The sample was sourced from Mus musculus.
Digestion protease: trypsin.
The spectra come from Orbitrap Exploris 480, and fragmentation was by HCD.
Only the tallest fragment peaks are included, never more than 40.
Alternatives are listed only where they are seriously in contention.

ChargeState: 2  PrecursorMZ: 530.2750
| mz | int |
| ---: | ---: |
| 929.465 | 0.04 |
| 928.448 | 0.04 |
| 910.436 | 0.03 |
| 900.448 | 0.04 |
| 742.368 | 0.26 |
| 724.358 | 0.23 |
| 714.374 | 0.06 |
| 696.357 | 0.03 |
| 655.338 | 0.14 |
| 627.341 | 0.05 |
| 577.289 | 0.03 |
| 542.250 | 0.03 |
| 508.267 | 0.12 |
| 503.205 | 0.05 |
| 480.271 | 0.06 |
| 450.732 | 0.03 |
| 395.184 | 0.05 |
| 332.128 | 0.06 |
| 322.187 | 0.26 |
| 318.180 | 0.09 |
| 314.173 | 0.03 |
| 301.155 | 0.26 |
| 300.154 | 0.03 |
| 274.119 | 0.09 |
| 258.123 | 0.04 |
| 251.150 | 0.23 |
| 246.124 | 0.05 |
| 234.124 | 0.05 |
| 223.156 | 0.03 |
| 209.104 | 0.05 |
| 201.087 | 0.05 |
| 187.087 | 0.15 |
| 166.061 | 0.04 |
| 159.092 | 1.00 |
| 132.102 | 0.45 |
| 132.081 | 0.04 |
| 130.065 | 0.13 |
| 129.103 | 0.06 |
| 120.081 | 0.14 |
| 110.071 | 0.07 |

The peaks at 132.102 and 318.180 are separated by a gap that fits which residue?
The gap amounts to 186.078; the matching residue is tryptophan (W) at residue mass 186.079.

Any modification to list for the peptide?
No reportable modification.

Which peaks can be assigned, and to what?
132.10 y1
318.18 y2
251.15 b2
322.19 b3
508.27 b4
655.34 b5
742.37 b6
928.45 b7
724.36 b6-H2O
910.44 b7-H2O
223.16 a2
480.27 a4
627.34 a5
714.37 a6
900.45 a7
209.10 HA internal
246.12 SW-CO internal
258.12 AW internal
274.12 SW internal
395.18 HAW internal
542.25 HAWF internal
110.07 Imm-H
120.08 Imm-F
159.09 Imm-W

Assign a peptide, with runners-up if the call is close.
LHAWFSWL, probability 99%

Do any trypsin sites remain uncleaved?
No, none.

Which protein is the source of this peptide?
Mannosyl-oligosaccharide glucosidase (Mogs, Q80UM7), residues 538 to 545.

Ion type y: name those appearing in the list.
y1 and y2.